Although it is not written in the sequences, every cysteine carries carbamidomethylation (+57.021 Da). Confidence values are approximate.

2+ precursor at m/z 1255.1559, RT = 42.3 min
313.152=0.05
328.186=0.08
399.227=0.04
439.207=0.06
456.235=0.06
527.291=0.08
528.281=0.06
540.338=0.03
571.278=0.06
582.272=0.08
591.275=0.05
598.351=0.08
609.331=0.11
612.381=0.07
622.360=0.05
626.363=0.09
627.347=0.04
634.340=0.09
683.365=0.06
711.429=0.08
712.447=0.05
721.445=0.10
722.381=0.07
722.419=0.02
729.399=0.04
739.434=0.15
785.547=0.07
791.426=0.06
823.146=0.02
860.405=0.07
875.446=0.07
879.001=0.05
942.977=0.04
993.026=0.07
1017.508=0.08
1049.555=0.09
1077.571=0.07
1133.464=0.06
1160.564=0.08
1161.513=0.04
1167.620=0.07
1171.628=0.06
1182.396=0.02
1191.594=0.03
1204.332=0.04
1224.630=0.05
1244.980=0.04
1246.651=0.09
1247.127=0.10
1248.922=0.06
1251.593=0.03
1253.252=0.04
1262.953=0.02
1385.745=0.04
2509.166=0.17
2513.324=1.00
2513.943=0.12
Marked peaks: 860.41 [y8], 1171.63 [y11], 328.19 [b3], 399.23 [b4], 527.29 [b5], 626.36 [b6], 739.43 [b7], 1224.63 [b12], 634.34 [y13-H2O²⁺], 609.33 [b6-NH3], 722.42 [b7-NH3], 1077.57 [b11-H2O], 942.98 [b19-NH3²⁺], 993.03 [b20-H2O²⁺], 1246.65 [prec-NH3²⁺]
ID: DLVAQVLPAMGEGGVIVDHTTTSAK (probable, 90%)
Mods: none; Calculated monoisotopic mass: 2508.2894 Da; Error: +3.1 ppm; Explained intensity: 24%; Bond coverage: 8 of 24; Source protein: 3-hydroxyisobutyrate dehydrogenase (CCNA_01645, A0A0H3C9X7); Species: Caulobacter vibrioides; Order taken from the database: D1-V3, P8-E12, V15-V17, D18-K25

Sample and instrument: Sample species: Caulobacter vibrioides NA1000. Digestion protease: trypsin. The measurements were made on timsTOF Pro.